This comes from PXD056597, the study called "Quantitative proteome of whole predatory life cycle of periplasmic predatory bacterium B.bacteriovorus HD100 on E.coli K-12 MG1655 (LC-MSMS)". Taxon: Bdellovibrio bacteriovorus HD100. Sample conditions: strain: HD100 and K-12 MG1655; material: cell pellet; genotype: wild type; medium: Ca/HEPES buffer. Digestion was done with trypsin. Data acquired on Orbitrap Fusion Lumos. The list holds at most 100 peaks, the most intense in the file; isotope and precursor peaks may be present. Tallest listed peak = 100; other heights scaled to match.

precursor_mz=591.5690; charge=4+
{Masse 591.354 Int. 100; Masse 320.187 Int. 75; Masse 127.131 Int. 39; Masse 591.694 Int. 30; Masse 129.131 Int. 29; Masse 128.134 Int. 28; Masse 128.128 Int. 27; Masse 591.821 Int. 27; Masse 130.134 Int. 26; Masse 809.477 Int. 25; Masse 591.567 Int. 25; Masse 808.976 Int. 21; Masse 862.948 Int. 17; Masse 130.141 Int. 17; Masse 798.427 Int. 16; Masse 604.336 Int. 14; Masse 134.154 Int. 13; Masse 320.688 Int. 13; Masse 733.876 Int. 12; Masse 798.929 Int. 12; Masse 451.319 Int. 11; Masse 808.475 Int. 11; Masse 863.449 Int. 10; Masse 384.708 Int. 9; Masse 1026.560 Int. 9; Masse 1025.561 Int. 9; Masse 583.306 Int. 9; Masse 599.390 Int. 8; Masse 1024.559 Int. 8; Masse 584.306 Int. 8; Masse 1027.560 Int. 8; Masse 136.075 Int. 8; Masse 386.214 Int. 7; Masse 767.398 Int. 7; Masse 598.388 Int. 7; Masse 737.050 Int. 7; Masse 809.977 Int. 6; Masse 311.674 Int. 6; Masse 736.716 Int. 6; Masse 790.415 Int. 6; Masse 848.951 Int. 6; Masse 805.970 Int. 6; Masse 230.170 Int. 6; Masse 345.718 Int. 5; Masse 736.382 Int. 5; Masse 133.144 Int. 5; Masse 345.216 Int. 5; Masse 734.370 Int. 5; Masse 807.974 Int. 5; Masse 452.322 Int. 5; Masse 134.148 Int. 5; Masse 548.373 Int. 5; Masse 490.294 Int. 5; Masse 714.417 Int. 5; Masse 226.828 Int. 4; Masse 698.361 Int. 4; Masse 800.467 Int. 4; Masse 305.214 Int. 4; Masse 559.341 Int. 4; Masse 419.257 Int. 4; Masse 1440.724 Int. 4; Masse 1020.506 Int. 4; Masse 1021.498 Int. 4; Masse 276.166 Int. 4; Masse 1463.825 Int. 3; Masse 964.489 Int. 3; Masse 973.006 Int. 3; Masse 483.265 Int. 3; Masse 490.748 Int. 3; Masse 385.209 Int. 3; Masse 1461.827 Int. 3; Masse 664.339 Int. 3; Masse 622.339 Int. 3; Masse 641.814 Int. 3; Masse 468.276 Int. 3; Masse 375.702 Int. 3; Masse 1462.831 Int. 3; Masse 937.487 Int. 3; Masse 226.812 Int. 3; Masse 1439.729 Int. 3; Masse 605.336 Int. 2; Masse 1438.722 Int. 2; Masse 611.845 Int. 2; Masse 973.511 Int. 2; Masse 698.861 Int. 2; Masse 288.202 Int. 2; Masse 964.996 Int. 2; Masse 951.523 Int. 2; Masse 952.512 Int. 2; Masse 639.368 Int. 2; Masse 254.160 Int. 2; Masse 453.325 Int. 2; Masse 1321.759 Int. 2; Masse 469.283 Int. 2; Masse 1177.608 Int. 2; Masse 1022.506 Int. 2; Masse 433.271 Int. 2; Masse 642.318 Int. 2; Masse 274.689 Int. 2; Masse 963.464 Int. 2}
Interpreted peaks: y3 = 386.21 | y5 = 639.37 | y5^2 = 320.19 | y6^2 = 384.71 | y8^2 = 490.75 | y15^2 = 937.49 | y16^2 = 973.01 | b1 = 419.26 | b2 = 490.29 | b3 = 604.34 | b4 = 767.40 | b6 = 951.52 | b11^2 = 798.43 | b12^2 = 862.95 | y5-NH3 = 622.34 | y5-NH3^2 = 311.67 | y6-H2O^2 = 375.70 | y8-NH3 = 963.46 | y10-NH3^2 = 641.81 | y11-NH3^2 = 698.36 | y12-NH3^2 = 733.88 | y13-NH3^2 = 790.42 | y16-NH3^2 = 964.49 | parent^4 = 591.57 | internal RP = 254.16 | Imm-Y = 136.08 | whole tag = 305.21 | reporter ion = 127.13 | reporter ion = 128.13 | reporter ion = 128.13 | reporter ion = 129.13 | reporter ion = 130.13 | reporter ion = 130.14 | reporter ion = 133.14 | reporter ion = 134.15 | reporter ion = 134.15 | y5^2 iso1 = 320.69 | y6^2 iso1 = 385.21 | parent^4 iso1 = 591.82 | b3 iso1 = 605.34 | y10-NH3^2 iso1 = 642.32 | y11-NH3^2 iso1 = 698.86 | b11^2 iso1 = 798.93 | b12^2 iso1 = 863.45 | y16-NH3^2 iso1 = 965.00 | y16^2 iso1 = 973.51
Call: (tmtpro)-NANYLAIYRPDEPRPNR
Estimated confidence: 99%
Modifications: a TMTpro tag on the N-terminus
Formula: C98[13C]7H164N30[15N]2O30
Mass error: +0.1 ppm
Matched intensity: 55%
Protein's organism: Bdellovibrio bacteriovorus
Observed mass: 2362.247 Da